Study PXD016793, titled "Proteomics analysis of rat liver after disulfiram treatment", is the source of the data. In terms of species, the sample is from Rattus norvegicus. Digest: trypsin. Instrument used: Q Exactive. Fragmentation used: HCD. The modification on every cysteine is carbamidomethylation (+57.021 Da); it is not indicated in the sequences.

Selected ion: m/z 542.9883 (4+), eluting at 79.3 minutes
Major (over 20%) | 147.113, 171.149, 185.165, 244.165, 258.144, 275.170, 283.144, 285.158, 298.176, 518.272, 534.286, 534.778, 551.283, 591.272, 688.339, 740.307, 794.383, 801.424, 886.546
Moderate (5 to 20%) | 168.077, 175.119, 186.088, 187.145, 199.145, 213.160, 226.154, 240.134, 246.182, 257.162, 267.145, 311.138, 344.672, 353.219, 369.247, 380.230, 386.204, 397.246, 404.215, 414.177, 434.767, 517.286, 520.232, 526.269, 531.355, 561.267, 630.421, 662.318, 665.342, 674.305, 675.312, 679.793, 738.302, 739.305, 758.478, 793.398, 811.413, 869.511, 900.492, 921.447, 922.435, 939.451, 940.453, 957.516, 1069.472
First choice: YFFFHHSHGDTMTAMDPK, good
Calculated monoisotopic mass: 2167.9244 Da
Share of listed intensity explained: 15%
Bonds covered: 5 of 17
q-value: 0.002
Organism: Rattus norvegicus
Stretches of unproven order: Y1-F2, F3-M12, A14-D16
Assignments:
y1	147.113
y2	244.165
y5	561.267
y6	662.318
b2	311.138
y2-18	226.154
b11-18^2	679.793
a2	283.144